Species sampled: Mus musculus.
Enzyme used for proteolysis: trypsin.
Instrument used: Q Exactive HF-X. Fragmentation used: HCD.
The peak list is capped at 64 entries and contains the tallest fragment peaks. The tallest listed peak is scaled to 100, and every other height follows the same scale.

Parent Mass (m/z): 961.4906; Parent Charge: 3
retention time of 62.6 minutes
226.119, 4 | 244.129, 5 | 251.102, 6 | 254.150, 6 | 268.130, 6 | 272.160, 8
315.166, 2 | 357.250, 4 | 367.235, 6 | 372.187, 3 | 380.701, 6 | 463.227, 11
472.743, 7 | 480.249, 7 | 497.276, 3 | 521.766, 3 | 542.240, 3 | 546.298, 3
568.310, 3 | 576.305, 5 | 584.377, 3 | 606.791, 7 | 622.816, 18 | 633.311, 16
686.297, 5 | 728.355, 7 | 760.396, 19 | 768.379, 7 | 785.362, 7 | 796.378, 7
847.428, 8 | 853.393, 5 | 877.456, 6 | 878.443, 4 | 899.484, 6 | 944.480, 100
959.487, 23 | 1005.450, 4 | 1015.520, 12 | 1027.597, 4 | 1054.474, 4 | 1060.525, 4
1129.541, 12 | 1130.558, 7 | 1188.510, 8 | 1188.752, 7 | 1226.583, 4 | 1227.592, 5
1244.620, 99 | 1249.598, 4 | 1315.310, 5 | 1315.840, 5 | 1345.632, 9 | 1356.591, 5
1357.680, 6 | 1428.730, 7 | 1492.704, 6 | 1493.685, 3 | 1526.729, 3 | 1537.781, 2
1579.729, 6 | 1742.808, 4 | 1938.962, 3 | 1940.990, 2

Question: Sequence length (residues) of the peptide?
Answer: The peptide is 28 residues long.

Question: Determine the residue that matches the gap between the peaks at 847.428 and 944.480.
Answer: For a gap of 97.052, the match is proline (P), with residue mass 97.053.

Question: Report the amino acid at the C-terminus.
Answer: Arginine, i.e. R.

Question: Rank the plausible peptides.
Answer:
  LASIKAEADKIYSFTDNAPSPSIGGSSR	99%

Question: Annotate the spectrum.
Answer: y10 at 944.48; y8 at 760.40; y11 at 1015.52; y5 at 463.23; y14 at 1345.63; y9 at 847.43; b3 at 272.16; y10++ at 472.74; b9 at 899.48; y16 at 1579.73; b4-H2O at 367.24; internal-YS at 251.10; y15 at 1492.70; y8++ at 380.70; b3-H2O at 254.15; b16++ at 877.46; y6 at 576.31; y13-H2O M+1 at 1227.59; internal-DK at 244.13; y13-H2O at 1226.58; y17 at 1742.81; b6 at 584.38; y8-NH3++ at 372.19; internal-ADK at 315.17

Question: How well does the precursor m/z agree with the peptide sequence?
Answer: Referenced to the computed m/z of 961.4892, the error is +1.5 ppm.